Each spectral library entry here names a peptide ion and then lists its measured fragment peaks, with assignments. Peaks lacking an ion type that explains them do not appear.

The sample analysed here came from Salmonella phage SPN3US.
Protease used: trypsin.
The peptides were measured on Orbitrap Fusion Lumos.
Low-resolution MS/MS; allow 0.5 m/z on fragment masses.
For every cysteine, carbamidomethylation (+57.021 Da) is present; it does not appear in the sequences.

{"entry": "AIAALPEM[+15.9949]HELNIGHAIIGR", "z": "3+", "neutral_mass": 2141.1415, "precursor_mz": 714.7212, "peakList": {"110.1": [10.1, "imm H"], "157.1": [76.4, "a2"], "175.1": [8.8, "y1"], "185.1": [58.8, "b2"], "232.2": [12.4, "y2"], "256.1": [80.8, "b3"], "299.2": [20.5, "a4"], "327.2": [67.2, "b4"], "345.2": [14.3, "y3"], "412.2": [8.7, "a5"], "441.2": [10.4, "y4-NH3"], "458.3": [12.0, "y4"], "529.3": [16.7, "y5"], "568.5": [40.3, "y15+++"], "665.6": [20.2, "y12++"], "723.4": [29.6, "y7"], "724.4": [12.7, "y7 iso1"], "739.0": [15.1, "y13++ or b14++"], "803.5": [9.1, "y14++"], "836.4": [10.0, "y8"], "843.2": [11.4, "b16++ or y15-H2O++"], "852.4": [100.0, "y15++"], "908.7": [20.4, "y16++"], "944.5": [9.3, "y17++"], "950.4": [16.8, "b9 or y9"], "1063.5": [16.3, "y10"], "1064.5": [9.0, "y10 iso1"]}}
ID confidence: 99%

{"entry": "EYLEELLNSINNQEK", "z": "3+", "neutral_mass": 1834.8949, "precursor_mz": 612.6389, "peakList": {"136.2": [36.2, "imm Y"], "147.2": [17.5, "y1"], "276.1": [95.0, "y2"], "293.2": [19.8, "b2"], "404.2": [10.5, "y3"], "406.1": [14.2, "b3"], "517.2": [14.5, "b4-H2O"], "518.2": [20.9, "y4"], "521.4": [10.8, "y9-H2O++"], "530.3": [21.8, "y9++"], "535.2": [13.6, "b4"], "606.7": [11.0, "precursor-H2O+++"], "615.2": [17.8, "y5-NH3"], "632.2": [100.0, "y5"], "633.3": [15.2, "y5 iso1"], "646.2": [15.7, "b5-H2O"], "664.3": [17.4, "b5"], "745.3": [31.4, "y6"], "759.3": [10.7, "b6-H2O"], "777.3": [21.9, "b6"], "832.4": [37.5, "y7"], "836.4": [73.3, "b14-H2O++"], "946.3": [39.0, "y8"]}}
ID confidence: 99%

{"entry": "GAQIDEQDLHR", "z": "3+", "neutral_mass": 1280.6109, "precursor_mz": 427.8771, "peakList": {"101.1": [41.5, "a2"], "110.2": [49.4, "imm H"], "129.1": [100.0, "b2"], "158.1": [11.1, "y1-NH3"], "175.1": [67.3, "y1"], "229.2": [10.8, "a3"], "312.2": [29.9, "y2"], "370.2": [55.9, "b4"], "425.3": [27.9, "y3"], "456.8": [16.9, "y7++"], "540.2": [27.8, "y4"], "541.3": [9.7, "y4 iso1"], "668.3": [22.7, "y5"], "797.4": [12.7, "y6"]}}
ID confidence: 99%

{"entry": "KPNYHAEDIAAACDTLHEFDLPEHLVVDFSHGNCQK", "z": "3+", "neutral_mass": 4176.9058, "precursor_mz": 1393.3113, "peakList": {"110.1": [52.1, "imm H"], "340.2": [32.7, "b3"], "435.2": [19.3, "y3"], "486.2": [43.3, "b4-NH3"], "503.2": [45.0, "b4"], "549.3": [27.6, "y4"], "606.1": [100.0, "y5"], "607.1": [41.7, "y5 iso1"], "640.3": [82.0, "b5"], "641.2": [31.2, "b5 iso1"], "694.3": [26.7, "b6-NH3"], "711.3": [42.8, "b6"], "712.3": [23.9, "b6 iso1"], "715.0": [17.9, "y18+++"], "725.3": [20.4, "y6-H2O"], "743.3": [55.2, "y6"], "830.3": [28.3, "y7"], "840.4": [32.0, "b7"], "940.6": [56.7, "y16++"], "955.3": [71.4, "b8"], "956.4": [26.6, "b8 iso1"], "977.4": [87.9, "y8"], "978.3": [54.0, "y8 iso1"], "1019.4": [62.3, "b18++"], "1092.4": [42.4, "y9"], "1093.4": [32.1, "y9 iso1"], "1113.8": [37.0, "y29+++"], "1136.2": [21.8, "y19++"], "1139.5": [22.4, "b10"], "1150.2": [61.0, "b20++"], "1191.5": [27.4, "y10"], "1206.6": [27.7, "b21++"], "1290.5": [19.2, "y11"], "1386.6": [18.6, "y12-NH3"]}}
ID confidence: 99%

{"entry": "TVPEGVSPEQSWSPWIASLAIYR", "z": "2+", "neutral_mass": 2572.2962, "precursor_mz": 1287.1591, "peakList": {"136.0": [15.5, "imm Y"], "173.1": [43.3, "a2"], "175.2": [38.8, "y1"], "201.3": [23.2, "b2"], "338.3": [81.9, "y2"], "434.3": [13.6, "y3-NH3"], "451.3": [35.8, "y3"], "466.2": [31.9, "b5-H2O"], "467.2": [13.2, "b5-H2O iso1"], "522.3": [55.9, "y4"], "523.4": [13.9, "y4 iso1"], "555.3": [15.4, "a6"], "565.4": [17.0, "b6-H2O"], "583.3": [18.7, "b6"], "635.3": [18.8, "y5"], "652.3": [12.5, "b7-H2O"], "670.3": [16.7, "b7"], "722.3": [62.3, "y6"], "723.4": [29.6, "y6 iso1"], "739.4": [13.4, "a8"], "793.4": [81.1, "y7"], "794.4": [47.2, "y7 iso1"], "839.5": [12.1, "y14++"], "906.6": [45.5, "y8"], "907.6": [16.5, "y8 iso1"], "1075.6": [12.7, "y9-NH3"], "1187.5": [45.6, "y21++"], "1189.6": [100.0, "y10"], "1276.6": [53.6, "y11"], "1277.6": [45.5, "y11 iso1"], "1462.8": [13.0, "y12"]}}
ID confidence: 99%

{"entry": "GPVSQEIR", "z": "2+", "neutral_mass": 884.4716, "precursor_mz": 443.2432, "peakList": {"127.2": [50.4, "a2"], "155.0": [69.4, "b2"], "175.1": [20.2, "y1"], "226.1": [9.9, "a3"], "254.2": [6.1, "b3"], "288.2": [20.8, "y2"], "341.1": [3.9, "b4"], "414.8": [9.0, "y7++"], "417.3": [7.6, "y3"], "545.3": [15.6, "y4"], "632.3": [100.0, "y5"], "633.2": [6.8, "y5 iso1"], "713.4": [2.8, "y6-H2O"], "731.3": [46.2, "y6"], "732.3": [4.5, "y6 iso1"]}}
ID confidence: 99%